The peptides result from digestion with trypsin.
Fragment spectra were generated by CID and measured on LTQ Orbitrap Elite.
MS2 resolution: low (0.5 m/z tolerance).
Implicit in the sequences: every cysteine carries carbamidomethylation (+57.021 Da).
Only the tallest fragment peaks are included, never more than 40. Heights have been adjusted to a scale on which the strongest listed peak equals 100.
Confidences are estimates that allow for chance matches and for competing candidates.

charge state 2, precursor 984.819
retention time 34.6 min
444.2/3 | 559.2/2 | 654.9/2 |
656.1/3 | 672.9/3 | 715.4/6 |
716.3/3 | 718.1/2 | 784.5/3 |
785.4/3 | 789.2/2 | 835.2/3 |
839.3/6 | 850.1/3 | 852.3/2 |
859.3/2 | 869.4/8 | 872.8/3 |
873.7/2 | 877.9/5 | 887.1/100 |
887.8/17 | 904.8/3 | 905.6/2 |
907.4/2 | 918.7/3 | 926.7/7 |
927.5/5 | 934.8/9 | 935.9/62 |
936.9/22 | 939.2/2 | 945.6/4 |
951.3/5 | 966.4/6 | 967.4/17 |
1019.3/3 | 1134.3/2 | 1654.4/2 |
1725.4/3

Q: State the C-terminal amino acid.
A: That is lysine (K).

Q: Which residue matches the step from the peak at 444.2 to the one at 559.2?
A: A gap of 115.0 fits aspartate (D), residue mass 115.0.

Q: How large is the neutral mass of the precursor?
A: 1967.623 Da, the result of (m/z minus 1.00728) times 2.

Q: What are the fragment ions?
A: y_4 444.2 | y_5 +D 559.2 | y_7 +DD 789.2 | y_9 +DD 1019.3 | y_10 +D 1134.3 | b_6 835.2 | b_13 1654.4 | b_14 +A 1725.4 | y_6-H2O 656.1 | b_7-H3PO4 852.3 | b_8-H3PO4 967.4 | parent-H3PO4 2+ 935.9

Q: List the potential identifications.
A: KQES(+79.97)S(+79.97)DDDDDDDEAPK, 99%

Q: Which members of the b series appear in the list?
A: b6, b13 and b14.

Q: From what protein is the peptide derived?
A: Chromodomain-helicase-DNA-binding protein 2 (Chd2, E9PZM4), residues 204 to 219.